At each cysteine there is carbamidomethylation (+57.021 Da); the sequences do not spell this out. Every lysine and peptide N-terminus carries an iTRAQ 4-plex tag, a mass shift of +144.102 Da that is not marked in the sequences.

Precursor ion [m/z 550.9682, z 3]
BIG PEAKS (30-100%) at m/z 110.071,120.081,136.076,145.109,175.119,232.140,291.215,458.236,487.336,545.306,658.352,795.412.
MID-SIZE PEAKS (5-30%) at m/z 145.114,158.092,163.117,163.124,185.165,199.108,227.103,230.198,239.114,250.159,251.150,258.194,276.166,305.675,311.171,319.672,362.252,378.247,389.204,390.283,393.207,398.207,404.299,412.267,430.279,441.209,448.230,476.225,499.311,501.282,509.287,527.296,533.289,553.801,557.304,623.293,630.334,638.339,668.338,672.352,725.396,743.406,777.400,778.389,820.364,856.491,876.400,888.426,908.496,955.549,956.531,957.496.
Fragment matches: immonium H = 110.071, cleaved tag = 145.109, y1-NH3 = 158.092, y1 = 175.119, PT internal = 199.108, PE internal = 227.103, a1 = 230.198, y2 = 232.140, HT internal = 239.114, IH internal = 251.150, b1 = 258.194, y7-H2O^2 = 389.204, y7^2 = 398.207, b3-H2O = 412.267, b3 = 430.279, y4-NH3 = 441.209, y4 = 458.236, b4-H2O = 527.296, b4 = 545.306, y10^2 = 553.801, y5 = 557.304, y6 = 658.352, b6-H2O = 725.396, b6 = 743.406, y7-H2O = 777.400, y7-NH3 = 778.389, y7 = 795.412, b7 = 856.491, y8 = 908.496
Peptide call: IATDPTIHTVPEGR
Posterior probability: 99%
PTMs: only the fixed ones | Chemical formula: C69[13C]3H119N20[15N]O23 | Error: -1.9 ppm | Explained intensity: 52% | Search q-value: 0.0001 | Protein's organism: Mus musculus

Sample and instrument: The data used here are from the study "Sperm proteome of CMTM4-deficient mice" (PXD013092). Derived from Mus musculus. Experimental condition: material: sperm; itraq mix: Cmtm4 knockout and wild type. Enzyme: trypsin. The measurements were made on Q Exactive.